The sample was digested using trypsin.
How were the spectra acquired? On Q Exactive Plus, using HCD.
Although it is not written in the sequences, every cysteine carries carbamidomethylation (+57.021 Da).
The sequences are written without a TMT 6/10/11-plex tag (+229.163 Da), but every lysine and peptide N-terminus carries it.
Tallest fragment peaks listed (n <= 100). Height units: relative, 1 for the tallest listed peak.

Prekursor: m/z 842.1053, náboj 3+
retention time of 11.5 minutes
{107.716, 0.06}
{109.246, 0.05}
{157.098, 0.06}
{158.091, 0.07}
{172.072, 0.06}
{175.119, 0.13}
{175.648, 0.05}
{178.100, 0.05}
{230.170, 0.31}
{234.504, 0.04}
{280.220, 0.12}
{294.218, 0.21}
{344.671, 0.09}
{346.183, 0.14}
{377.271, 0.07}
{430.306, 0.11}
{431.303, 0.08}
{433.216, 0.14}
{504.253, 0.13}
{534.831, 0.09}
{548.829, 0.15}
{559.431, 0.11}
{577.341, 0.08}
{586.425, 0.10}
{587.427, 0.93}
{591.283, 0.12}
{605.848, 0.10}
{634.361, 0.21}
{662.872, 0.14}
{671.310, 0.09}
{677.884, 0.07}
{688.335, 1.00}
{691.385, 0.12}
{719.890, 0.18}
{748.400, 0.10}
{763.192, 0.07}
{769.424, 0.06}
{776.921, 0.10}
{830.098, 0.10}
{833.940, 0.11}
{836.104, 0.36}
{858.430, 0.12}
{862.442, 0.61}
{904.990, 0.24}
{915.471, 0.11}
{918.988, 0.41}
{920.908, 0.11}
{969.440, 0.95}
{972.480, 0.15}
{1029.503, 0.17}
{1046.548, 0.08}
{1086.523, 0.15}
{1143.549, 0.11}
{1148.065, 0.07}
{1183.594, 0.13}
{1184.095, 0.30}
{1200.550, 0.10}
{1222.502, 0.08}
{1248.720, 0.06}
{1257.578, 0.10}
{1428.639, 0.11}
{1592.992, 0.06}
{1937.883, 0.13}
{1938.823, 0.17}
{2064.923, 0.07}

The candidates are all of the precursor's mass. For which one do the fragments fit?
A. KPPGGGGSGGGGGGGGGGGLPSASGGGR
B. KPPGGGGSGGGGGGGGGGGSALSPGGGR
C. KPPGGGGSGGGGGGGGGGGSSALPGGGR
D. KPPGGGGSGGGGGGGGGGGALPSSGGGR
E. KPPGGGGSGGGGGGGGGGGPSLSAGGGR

A = KPPGGGGSGGGGGGGGGGGLPSASGGGR.

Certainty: 99%
Identified fragments:
175.119,y1
346.183,y4
433.216,y5
504.253,y6
591.283,y7
688.335,y8
344.671,y8^2
858.430,y10
915.471,y11
972.480,y12
1029.503,y13
1086.523,y14
1143.549,y15
1200.550,y16
1257.578,y17
1428.639,y20
920.908,y26^2
1937.883,y27
969.440,y27^2
587.427,b1
294.218,b1^2
548.829,b8^2
577.341,b9^2
605.848,b10^2
634.361,b11^2
662.872,b12^2
691.385,b13^2
719.890,b14^2
748.400,b15^2
776.921,b16^2
833.940,b18^2
862.442,b19^2
918.988,b20^2
1046.548,b23^2
158.091,y1-NH3
671.310,y8-NH3
559.431,a1
836.104,prec-H2O^3
172.072,int. GGG
230.170,cleaved tag